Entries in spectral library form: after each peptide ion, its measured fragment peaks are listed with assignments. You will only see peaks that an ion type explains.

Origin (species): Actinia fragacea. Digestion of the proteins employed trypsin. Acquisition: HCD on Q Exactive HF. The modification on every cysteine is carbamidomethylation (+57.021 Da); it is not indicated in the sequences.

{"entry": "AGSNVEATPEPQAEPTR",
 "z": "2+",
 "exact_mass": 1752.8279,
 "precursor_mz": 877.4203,
 "mz": [101.0716, 175.1195, 186.1242, 202.0829, 214.1198, 216.0987, 226.1191, 227.1034, 259.1044, 312.1310, 330.1421, 358.1736, 373.2202, 401.2150, 412.1815, 426.1991, 429.2093, 502.2630, 540.2437, 541.2283, 558.2542, 573.3002, 611.2782, 612.2701, 629.2932, 652.2951, 712.3262, 713.3192, 730.3383, 798.4107, 927.4562, 1006.4922, 1024.5059, 1125.5544, 1179.5758, 1196.5897, 1307.6252, 1325.6324, 1424.6997],
 "intensity": [44, 44, 35, 41, 23, 40, 29, 31, 26, 71, 98, 43, 131, 90, 82, 28, 142, 46, 62, 48, 55, 46, 30, 29, 42, 24, 58, 48, 58, 322, 21, 22, 1000, 321, 22, 341, 90, 443, 57],
 "annotation": ["a2+", "y1+", "int(NV-CO)", "int(SN)", "int(NV)", "b3+", "int(PQ)", "int(PE)", "int(GSN)", "b4-H2O+", "b4+", "int(GSNV)", "y3+", "a5+", "b5-NH3+", "int(EPQA)", "b5+", "y4+", "b6-H2O+", "b6-NH3+", "b6+", "y5+", "b7-H2O+", "b7-NH3+", "b7+", "int(PEPQAE)", "b8-H2O+", "b8-NH3+", "b8+", "y7+", "y8+", "y9-H2O+", "y9+", "y10+", "y11-NH3+", "y11+", "y12-H2O+", "y12+", "y13+"]}
Match probability: 0.99